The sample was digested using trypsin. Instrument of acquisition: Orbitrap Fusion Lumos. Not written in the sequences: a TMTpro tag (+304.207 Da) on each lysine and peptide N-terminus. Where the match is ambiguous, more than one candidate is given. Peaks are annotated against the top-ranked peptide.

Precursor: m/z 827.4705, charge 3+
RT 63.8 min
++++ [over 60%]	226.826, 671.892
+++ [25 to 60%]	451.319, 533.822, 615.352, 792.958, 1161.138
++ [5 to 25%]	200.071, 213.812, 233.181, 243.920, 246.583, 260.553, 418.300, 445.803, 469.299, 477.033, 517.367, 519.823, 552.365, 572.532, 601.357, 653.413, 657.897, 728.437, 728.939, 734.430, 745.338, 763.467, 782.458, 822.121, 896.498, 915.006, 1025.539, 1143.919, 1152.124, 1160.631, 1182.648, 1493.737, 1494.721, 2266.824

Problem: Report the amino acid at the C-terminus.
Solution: Lysine, i.e. K.

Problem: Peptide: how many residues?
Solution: Length: 13 residues.

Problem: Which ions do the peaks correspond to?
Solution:
y1 451.319
y2 552.365
y3 653.413
y4 782.458
y5 896.498
y6 1025.539
b3++ 469.299
b4++ 533.822
b5++ 615.352
b6++ 671.892
b7++ 728.437
b8++ 792.958
b7++ iso1 728.939

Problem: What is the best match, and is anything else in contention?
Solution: KAEQ[+0.9840]YLLENETTK, 0.99

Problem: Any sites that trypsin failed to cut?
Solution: Cleavage was missed after K1, for a total of 1.

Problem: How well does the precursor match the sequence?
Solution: A theoretical m/z of 827.4737 puts the error at -3.8 ppm.

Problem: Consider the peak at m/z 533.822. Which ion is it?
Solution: The peak at m/z 533.822 is assigned to b4++, which represents the first 4 residues (KAEQ), charge 2+.

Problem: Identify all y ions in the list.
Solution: y1, y2, y3, y4, y5 and y6.